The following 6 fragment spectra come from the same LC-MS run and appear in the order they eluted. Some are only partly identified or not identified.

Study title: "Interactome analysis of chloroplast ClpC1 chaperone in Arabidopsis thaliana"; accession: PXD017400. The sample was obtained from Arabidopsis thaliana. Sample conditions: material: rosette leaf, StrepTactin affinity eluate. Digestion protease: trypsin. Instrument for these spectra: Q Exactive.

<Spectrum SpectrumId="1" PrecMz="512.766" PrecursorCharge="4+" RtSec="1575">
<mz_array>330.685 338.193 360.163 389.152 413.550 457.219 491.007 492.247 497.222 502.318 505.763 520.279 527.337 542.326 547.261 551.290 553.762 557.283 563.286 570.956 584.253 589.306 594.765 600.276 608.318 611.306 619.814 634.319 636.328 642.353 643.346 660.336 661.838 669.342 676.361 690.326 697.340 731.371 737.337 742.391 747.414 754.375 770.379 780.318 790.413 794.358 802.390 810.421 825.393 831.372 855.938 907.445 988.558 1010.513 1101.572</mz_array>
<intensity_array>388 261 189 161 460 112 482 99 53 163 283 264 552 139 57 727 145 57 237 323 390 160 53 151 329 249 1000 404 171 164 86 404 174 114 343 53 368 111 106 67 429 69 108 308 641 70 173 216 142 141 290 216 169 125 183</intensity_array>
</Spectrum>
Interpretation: SHLMDLLHAQREN(+0.98)GIQGK (highly likely)
Observed mass: 2047.035 Da | Order taken from the database: H2-L3, A9-G14, I15-K18
Peak labels: 360.163 = int. LMD | 413.550 = y11^3+ | 491.007 = y17^4+ | 497.222 = int. HLMD | 551.290 = y10^2+ | 570.956 = y15^3+ | 584.253 = b5 | 611.306 = y11-NH3^2+ | 619.814 = y11^2+ | 669.342 = a6 | 676.361 = y12^2+ | 697.340 = b6 | 790.413 = y14^2+ | 802.390 = b14^2+ | 810.421 = b7 | 855.938 = y15^2+ | 1101.572 = y10

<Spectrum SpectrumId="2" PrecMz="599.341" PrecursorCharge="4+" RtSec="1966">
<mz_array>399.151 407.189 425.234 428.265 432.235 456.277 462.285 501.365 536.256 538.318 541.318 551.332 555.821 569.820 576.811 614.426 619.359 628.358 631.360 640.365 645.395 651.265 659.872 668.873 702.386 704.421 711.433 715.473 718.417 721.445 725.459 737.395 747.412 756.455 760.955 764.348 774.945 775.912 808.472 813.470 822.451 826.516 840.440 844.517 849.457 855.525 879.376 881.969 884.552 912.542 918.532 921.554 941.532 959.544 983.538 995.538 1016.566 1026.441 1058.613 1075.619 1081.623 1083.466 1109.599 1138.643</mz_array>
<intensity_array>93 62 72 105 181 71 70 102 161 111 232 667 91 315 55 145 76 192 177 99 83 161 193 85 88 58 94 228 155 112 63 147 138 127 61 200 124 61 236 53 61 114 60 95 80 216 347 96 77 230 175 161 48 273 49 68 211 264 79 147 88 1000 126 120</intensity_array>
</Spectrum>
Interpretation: RFQPVKVPE(+57.02)PTVDETIQILK (more likely than not); alternatively RFQPVK(+57.02)VPEPTVDETIQILK (less likely)
Too few site-determining ions to place the modification firmly.
Observed mass: 2393.335 Da
Peak labels for the first candidate: 428.265 = b7^2+ | 432.235 = b3 | 569.820 = b9^2+ | 614.426 = y5 | 628.358 = b5 | 659.872 = b11-H2O^2+ | 668.873 = b11^2+ | 715.473 = y6 | 718.417 = b12^2+ | 756.455 = b6 | 826.516 = y7-H2O | 840.440 = b14^2+ | 844.517 = y7 | 855.525 = b7 | 881.969 = b15-H2O^2+ | 941.532 = y8-H2O | 959.544 = y8 | 1058.613 = y9 | 1138.643 = b9

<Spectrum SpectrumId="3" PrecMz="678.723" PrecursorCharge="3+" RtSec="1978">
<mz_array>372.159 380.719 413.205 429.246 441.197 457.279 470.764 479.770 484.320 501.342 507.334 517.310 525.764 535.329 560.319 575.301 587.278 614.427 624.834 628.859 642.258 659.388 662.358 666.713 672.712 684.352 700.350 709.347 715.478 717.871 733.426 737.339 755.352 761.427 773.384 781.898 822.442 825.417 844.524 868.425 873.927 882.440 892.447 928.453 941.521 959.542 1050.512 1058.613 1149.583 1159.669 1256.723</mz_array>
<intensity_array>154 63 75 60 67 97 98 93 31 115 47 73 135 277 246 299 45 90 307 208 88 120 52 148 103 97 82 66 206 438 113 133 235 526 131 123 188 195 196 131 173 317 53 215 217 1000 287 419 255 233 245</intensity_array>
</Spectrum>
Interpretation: QPVKVPEPTVDETIQILK (highly likely)
Observed mass: 2033.147 Da | Termini: one end was not made by the enzyme | Order taken from the database: Q1-E7, Q15-K18
Peak labels: 380.719 = b7-H2O^2+ | 413.205 = int. PTVD | 429.246 = b8-H2O^2+ | 479.770 = b9-H2O^2+ | 484.320 = y4-NH3 | 501.342 = y4 | 535.329 = b5-NH3 | 614.427 = y5 | 628.859 = y11^2+ | 672.712 = p-H2O^3+ | 715.478 = y6 | 761.427 = b7-NH3 | 822.442 = b15-H2O^2+ | 844.524 = y7 | 941.521 = y8-H2O | 959.542 = y8 | 1058.613 = y9 | 1159.669 = y10 | 1256.723 = y11

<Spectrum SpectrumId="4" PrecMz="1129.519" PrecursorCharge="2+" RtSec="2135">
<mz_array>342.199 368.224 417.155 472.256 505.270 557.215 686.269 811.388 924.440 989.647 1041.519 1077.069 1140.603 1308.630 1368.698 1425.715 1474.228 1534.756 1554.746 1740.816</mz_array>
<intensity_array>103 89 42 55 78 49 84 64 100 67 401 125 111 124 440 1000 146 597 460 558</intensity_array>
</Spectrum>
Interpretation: AESETGEEGPMVTESDIQHIV (highly likely)
Observed mass: 2257.023 Da | Termini: one end was not made by the enzyme | Order taken from the database: A1-E4, G6-E7, P10-M11, T13-Q18, H19-V21
Peak labels: 368.224 = y3 | 417.155 = b4 | 557.215 = b6-H2O | 686.269 = b7-H2O | 1041.519 = y9 | 1140.603 = y10 | 1368.698 = y12 | 1425.715 = y13 | 1554.746 = y14 | 1740.816 = y16

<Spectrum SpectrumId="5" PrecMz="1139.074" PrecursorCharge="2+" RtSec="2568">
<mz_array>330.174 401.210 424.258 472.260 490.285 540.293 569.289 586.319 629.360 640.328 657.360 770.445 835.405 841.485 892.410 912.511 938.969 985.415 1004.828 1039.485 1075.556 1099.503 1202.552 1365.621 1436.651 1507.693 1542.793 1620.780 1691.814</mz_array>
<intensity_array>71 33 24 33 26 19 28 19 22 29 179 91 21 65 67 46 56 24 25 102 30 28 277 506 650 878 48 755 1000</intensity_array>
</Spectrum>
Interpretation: SELAK(+57.02)ALAAYYFGSEEAMIR (more likely than not)
Observed mass: 2276.133 Da
Peak labels: 401.210 = b4 | 490.285 = y4 | 569.289 = b5-NH3 | 586.319 = b5 | 629.360 = a6 | 640.328 = b6-NH3 | 657.360 = b6 | 770.445 = b7 | 835.405 = y7 | 841.485 = b8 | 892.410 = y8 | 912.511 = b9 | 938.969 = y16^2+ | 1039.485 = y9 | 1202.552 = y10 | 1365.621 = y11 | 1436.651 = y12 | 1507.693 = y13 | 1620.780 = y14 | 1691.814 = y15

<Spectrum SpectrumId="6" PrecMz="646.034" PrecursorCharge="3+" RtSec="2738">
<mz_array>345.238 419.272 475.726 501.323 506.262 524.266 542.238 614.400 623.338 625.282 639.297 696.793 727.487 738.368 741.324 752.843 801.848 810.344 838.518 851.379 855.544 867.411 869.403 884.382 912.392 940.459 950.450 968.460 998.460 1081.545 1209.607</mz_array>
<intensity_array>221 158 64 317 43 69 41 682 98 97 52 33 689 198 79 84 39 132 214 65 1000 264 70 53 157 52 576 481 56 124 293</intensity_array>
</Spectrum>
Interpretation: VPEPTVDETIQILK(+27.99)GLR (highly likely)
Observed mass: 1935.080 Da | Order taken from the database: V1-V6, L13-R17
Peak labels: 506.262 = b5-H2O | 614.400 = y5 | 623.338 = b6 | 639.297 = int. PEPTVD | 727.487 = y6 | 738.368 = b7 | 838.518 = y7-NH3 | 855.544 = y7 | 867.411 = b8 | 940.459 = a9 | 950.450 = b9-H2O | 968.460 = b9 | 1081.545 = b10 | 1209.607 = b11